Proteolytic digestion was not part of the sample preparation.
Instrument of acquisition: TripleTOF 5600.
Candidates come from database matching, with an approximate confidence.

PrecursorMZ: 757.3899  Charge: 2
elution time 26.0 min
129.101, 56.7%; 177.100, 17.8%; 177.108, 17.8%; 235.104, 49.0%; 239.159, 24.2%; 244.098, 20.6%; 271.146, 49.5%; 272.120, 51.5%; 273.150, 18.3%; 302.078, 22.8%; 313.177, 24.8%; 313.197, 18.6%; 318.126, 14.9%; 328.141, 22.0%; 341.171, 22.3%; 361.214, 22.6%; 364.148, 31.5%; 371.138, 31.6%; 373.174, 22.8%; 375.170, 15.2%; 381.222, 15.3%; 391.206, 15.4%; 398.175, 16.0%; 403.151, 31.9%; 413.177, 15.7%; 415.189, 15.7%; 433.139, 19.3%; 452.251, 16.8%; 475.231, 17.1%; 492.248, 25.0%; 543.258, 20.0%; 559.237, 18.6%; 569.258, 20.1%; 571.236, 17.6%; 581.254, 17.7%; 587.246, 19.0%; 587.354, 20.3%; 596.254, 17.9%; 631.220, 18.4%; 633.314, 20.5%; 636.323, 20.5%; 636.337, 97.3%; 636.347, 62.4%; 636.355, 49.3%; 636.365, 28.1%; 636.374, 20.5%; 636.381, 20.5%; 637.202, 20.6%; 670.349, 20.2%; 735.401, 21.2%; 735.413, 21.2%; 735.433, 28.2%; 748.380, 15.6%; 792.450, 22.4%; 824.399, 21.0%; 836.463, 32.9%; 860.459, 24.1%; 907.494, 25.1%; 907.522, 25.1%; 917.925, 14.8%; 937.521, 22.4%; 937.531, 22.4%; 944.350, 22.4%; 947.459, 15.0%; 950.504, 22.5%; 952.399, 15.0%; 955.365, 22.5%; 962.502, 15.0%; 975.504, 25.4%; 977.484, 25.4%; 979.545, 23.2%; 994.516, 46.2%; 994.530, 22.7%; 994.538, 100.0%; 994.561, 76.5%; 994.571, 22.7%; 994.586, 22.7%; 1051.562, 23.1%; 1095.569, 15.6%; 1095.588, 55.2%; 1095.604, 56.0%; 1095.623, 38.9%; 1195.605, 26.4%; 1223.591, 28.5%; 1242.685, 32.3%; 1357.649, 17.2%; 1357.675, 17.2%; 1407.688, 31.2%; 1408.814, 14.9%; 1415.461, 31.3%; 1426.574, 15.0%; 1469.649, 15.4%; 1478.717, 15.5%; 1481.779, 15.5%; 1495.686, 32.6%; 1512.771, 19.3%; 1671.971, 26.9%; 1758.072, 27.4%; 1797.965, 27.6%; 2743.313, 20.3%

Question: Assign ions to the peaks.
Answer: 361.214 y3; 636.347 y6; 735.413 y7; 836.463 y8; 937.521 y9; 994.530 y10; 1095.588 y11; 1242.685 y12; 1357.675 y13; 272.120 b3; 977.484 y10-NH3; 670.349 y13-H2O^2; 559.237 b6-H2O; 129.101 a2; 748.380 p-H2O^2

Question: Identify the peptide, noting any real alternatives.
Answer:
1. GVDFTGTTVGFARVS: 0.99